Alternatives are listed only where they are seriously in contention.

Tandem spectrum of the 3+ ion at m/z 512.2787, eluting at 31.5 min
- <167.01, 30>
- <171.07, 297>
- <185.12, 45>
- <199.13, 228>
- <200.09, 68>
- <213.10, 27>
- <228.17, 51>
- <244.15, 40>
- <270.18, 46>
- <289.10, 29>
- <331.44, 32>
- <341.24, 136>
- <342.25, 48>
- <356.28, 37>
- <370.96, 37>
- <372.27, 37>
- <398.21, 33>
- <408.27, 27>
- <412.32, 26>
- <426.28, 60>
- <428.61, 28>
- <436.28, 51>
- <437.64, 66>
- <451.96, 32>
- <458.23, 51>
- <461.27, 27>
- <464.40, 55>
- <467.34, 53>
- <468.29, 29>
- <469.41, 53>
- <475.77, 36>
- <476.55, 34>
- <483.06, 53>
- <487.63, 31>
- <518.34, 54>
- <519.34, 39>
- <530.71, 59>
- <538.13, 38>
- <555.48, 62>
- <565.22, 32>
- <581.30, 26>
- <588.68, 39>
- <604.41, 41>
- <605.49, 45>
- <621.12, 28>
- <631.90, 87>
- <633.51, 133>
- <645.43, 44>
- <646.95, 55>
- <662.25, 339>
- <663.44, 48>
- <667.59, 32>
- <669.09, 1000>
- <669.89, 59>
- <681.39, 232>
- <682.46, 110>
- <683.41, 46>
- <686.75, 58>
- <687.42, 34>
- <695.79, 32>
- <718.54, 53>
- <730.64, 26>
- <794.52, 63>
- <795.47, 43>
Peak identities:
* 213.10 = y1
* 633.51 = y11^2+
* 199.13 = b2
* 270.18 = b3
* 426.28 = b5
* 662.25 = b13^2+
* 171.07 = a2
* 669.09 = y12^2+ or y4
Interpretation: VVAGVANALAHRYH[Carbamidomethyl]
Conf.: doubtful, 20%
Runners-up: VVAGVANALAH[Carbamidomethyl]RYH [doubtful, 5%]
Measured neutral mass: 1533.814 Da

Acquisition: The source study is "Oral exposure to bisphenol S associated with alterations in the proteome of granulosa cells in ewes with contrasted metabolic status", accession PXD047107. The sample material stems from Ovis aries. Conditions of this sample: strain: Ile-de-France; material: granulosa cells from preovulatory follicles; fraction: gel band 4. Enzymatic digestion was performed using trypsin. For these measurements the instrument was LTQ Orbitrap Velos. The fragment scans are low resolution (about ±0.5 m/z).